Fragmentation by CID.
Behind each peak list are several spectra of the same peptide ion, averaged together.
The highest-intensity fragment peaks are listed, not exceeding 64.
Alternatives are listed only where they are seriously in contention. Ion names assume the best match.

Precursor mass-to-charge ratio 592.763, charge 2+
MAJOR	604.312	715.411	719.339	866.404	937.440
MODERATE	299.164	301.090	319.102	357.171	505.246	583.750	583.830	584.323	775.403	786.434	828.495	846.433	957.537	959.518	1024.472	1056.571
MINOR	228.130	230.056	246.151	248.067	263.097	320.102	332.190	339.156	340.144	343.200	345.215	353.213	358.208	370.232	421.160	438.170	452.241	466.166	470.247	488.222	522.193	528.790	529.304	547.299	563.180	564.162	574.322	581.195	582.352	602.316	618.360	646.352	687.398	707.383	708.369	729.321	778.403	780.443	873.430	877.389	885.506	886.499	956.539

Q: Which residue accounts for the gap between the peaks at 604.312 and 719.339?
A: They sit 115.027 apart, and that matches aspartate (D) (residue mass 115.027).

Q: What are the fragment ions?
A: y2 246.151; y3 345.215; y4 505.246; y5 604.312; y6 719.339; y7 866.404; y8 937.440; y9 1024.472; b2 248.067; b3 319.102; b4 466.166; b5 581.195; y4-NH3 488.222; b2-H2O 230.056; b3-H2O 301.090; b5-H2O 563.180; a4 438.170; precursor-H2O++ 583.750; FD internal 263.097; SAFD internal 421.160; FDVC(cam) internal 522.193; b3 isotope 320.102

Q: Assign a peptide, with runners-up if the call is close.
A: C(cam)SAFDVC(cam)VAR (confidence 99%)

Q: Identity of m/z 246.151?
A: m/z 246.151 = y2; the last 2 residues (AR), charge 1+.

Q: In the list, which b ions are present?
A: b2, b3, b4 and b5.

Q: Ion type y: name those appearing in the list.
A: y2, y3, y4, y5, y6, y7, y8 and y9.